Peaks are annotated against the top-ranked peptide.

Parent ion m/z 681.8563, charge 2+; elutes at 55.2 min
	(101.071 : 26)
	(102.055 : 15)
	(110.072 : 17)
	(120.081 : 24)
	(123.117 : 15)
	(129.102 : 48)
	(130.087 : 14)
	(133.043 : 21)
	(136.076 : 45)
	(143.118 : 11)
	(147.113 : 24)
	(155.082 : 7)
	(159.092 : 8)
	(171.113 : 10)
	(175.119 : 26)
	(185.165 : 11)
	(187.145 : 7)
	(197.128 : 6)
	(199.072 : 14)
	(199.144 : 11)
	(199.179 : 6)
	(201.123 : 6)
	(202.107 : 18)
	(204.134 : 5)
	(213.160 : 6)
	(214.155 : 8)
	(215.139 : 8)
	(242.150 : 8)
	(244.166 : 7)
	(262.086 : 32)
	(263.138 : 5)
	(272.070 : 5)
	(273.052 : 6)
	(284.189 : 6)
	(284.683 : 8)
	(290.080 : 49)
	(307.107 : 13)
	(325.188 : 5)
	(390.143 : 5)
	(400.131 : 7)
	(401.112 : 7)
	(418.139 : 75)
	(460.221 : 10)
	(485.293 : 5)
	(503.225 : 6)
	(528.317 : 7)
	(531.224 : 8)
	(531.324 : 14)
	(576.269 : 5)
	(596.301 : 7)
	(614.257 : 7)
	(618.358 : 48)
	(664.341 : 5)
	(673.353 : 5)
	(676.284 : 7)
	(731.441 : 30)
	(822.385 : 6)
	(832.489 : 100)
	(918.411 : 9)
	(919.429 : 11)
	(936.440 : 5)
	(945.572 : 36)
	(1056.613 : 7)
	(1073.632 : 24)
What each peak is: 175.119: y1, 531.324: y5, 618.358: y6, 731.441: y7, 832.489: y8, 945.572: y9, 1073.632: y10, 290.080: b2, 418.139: b3, 531.224: b4, 1056.613: y10-NH3, 528.317: y10-H2O^2, 272.070: b2-H2O, 400.131: b3-H2O, 401.112: b3-NH3, 614.257: b5-H2O, 133.043: a1, 262.086: a2, 390.143: a3, 503.225: a4, 185.165: internal-LV-CO, 187.145: internal-IT-CO, 197.128: internal-IT-H2O, 201.123: internal-IS, 213.160: internal-LV, 214.155: internal-QI-CO, 215.139: internal-IT, 242.150: internal-QI, 101.071: immonium Q, 102.055: immonium E
Shortlist:
  C(+57.02)EQITISGSLVR | 99%
PTMs: carbamidomethylation on C1
Calculated monoisotopic mass: 1361.6973 Da
Error: +0.5 ppm
Matched intensity: 60%
Bonds covered: 7 of 11
Species: Ectocarpus siliculosus
Residues whose order the peaks leave open: C1-E2, G8-V11

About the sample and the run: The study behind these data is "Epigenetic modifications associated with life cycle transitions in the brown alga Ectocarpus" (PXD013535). Species of origin: Ectocarpus siliculosus. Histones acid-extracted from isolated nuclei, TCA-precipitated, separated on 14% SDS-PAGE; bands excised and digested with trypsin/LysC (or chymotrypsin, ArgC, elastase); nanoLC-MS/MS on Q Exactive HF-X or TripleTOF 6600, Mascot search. Recorded for this sample: strain: Ec32; material: histones from isolated nuclei; extract: acid-extracted histones, SDS-PAGE gel band, protease digest. The proteins underwent trypsin digestion. Acquisition details: instrument Q Exactive HF-X, fragmentation HCD.